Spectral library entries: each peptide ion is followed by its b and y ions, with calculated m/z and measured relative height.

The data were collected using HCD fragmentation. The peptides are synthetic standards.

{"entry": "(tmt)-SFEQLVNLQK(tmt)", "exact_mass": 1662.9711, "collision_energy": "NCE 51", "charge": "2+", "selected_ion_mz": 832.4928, "peaks": [[317.202,95,"b1"],[376.276,25,"y1"],[464.271,49,"b2"],[504.334,10,"y2"],[593.313,100,"b3"],[617.418,4,"y3"],[721.372,77,"b4"],[731.461,3,"y4"],[834.456,16,"b5"],[933.524,3,"b6"],[1047.567,2,"b7"]]}

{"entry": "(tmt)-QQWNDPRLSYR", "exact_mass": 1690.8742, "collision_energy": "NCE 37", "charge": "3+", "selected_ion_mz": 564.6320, "peaks": [[175.119,5,"y1"],[347.703,1,"y5^2"],[358.229,6,"b1"],[396.230,100,"y6^2"],[425.214,2,"y3"],[486.287,6,"b2"],[538.298,6,"y4"],[672.367,2,"b3"],[786.410,3,"b4"],[791.452,1,"y6"],[901.437,30,"b5"]]}

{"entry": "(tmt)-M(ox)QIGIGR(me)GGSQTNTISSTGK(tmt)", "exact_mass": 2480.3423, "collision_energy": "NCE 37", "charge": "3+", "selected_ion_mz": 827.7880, "peaks": [[376.276,16,"y1"],[377.206,10,"b1"],[433.297,33,"y2"],[505.264,7,"b2"],[534.345,26,"y3"],[618.348,7,"b3"],[621.377,30,"y4"],[672.866,3,"b11^2"],[675.370,6,"b4"],[708.409,100,"y5"],[780.412,6,"b13^2"],[788.454,13,"b5"],[818.944,3,"y14^2"],[821.493,26,"y6"],[830.936,11,"b14^2"],[845.475,3,"b6"],[847.455,14,"y15^2"],[887.478,4,"b15^2"],[903.997,3,"y16^2"],[922.541,15,"y7"],[930.994,4,"b16^2"],[932.508,25,"y17^2"],[989.050,13,"y18^2"],[1036.584,10,"y8"],[1053.079,25,"y19^2"],[1137.631,9,"y9"],[1466.765,4,"y13"]]}

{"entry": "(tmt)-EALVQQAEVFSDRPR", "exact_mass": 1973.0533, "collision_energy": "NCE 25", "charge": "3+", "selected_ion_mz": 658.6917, "peaks": [[175.119,4,"y1"],[214.640,100,"y3^2"],[272.172,9,"y2"],[315.670,1,"y5^2"],[359.213,3,"b1"],[389.204,2,"y6^2"],[428.273,3,"y3"],[430.250,2,"b2"],[438.738,13,"y7^2"],[503.259,2,"y8^2"],[538.778,1,"y9^2"],[543.334,7,"b3"],[602.807,2,"y10^2"],[630.332,4,"y5"],[642.402,15,"b4"],[666.836,2,"y11^2"],[716.371,2,"y12^2"],[770.461,7,"b5"],[772.913,1,"y13^2"],[777.400,5,"y6"],[808.431,5,"y14^2"],[851.952,10,"b13^2"],[876.469,3,"y7"],[898.520,3,"b6"],[900.478,2,"b14^2"],[969.557,2,"b7"],[1005.511,2,"y8"],[1076.548,1,"y9"],[1098.599,5,"b8"],[1197.668,1,"b9"],[1546.795,14,"b12"]]}

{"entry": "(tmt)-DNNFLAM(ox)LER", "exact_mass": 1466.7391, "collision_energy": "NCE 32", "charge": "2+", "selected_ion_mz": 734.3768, "peaks": [[175.119,100,"y1"],[304.162,4,"y2"],[345.197,57,"b1"],[459.240,15,"b2"],[573.283,34,"b3"],[720.351,50,"b4"],[748.402,6,"y6"],[833.435,61,"b5"],[895.471,8,"y7"],[904.473,71,"b6"],[1009.514,5,"y8"],[1051.508,19,"b7"],[1123.556,15,"y9"],[1164.592,6,"b8"],[1293.635,19,"b9"]]}

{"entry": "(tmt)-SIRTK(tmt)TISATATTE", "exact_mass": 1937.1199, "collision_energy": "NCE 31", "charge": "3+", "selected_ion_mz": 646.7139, "peaks": [[148.060,43,"y1"],[249.108,80,"y2"],[317.202,3,"b1"],[350.156,9,"y3"],[629.916,9,"b7^2"],[673.432,9,"b8^2"],[708.951,19,"b9^2"],[759.474,57,"b10^2"],[794.993,100,"b11^2"],[845.517,86,"b12^2"],[896.041,10,"b13^2"]]}

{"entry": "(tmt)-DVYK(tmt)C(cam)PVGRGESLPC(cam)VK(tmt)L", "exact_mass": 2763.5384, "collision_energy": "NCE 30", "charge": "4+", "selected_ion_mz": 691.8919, "peaks": [[345.197,50,"b1"],[423.259,100,"y5^2"],[640.685,50,"b13^3"],[845.512,50,"y5"]]}